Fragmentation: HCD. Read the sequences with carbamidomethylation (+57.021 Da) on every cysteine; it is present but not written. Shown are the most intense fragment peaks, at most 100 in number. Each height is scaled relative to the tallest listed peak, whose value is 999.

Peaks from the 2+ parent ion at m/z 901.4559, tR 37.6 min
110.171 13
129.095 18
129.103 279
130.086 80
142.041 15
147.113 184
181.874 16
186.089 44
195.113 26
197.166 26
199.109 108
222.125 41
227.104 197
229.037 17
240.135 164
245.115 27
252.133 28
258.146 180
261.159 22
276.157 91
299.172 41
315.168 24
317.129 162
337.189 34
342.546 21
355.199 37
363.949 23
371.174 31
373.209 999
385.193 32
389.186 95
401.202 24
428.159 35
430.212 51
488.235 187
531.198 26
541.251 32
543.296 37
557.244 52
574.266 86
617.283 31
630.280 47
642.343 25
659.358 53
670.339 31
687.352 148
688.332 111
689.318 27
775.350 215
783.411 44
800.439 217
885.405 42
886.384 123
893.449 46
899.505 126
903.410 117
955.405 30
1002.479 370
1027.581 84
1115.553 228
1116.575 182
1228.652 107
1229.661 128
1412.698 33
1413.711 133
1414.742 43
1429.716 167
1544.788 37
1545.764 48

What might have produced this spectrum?
KEMGQLIVQSAEDPEK - firm

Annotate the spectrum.
- 129.103: y1-H2O
- 130.086: y1-NH3
- 147.113: y1
- 186.089: internal-GQ
- 199.109: internal-PE-CO
- 227.104: internal-PE
- 240.135: b2-H2O
- 258.146: b2
- 276.157: y2
- 299.172: internal-GQL
- 315.168: internal-VQS
- 317.129: internal-MGQ
- 355.199: y3-H2O
- 371.174: b3-H2O
- 373.209: y3
- 389.186: b3
- 430.212: internal-MGQL
- 488.235: y4
- 557.244: b5-NH3
- 574.266: b5
- 617.283: y5
- 659.358: a6
- 670.339: y12-NH3(2+)
- 687.352: b6
- 775.350: y7
- 783.411: b7-NH3
- 800.439: b7
- 885.405: y8-H2O
- 886.384: y8-NH3
- 899.505: b8
- 903.410: y8
- 1002.479: y9
- 1115.553: y10
- 1228.652: y11
- 1229.661: y11 isotope
- 1413.711: y13
- 1429.716: b13

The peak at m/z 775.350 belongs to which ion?
The signal at m/z 775.350 corresponds to y7, namely the last 7 residues (SAEDPEK), charge 1+.

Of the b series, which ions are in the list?
b2, b3, b5, b6, b7, b8 and b13.

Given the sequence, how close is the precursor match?
Referenced to the computed m/z of 901.4537, the error is +2.5 ppm.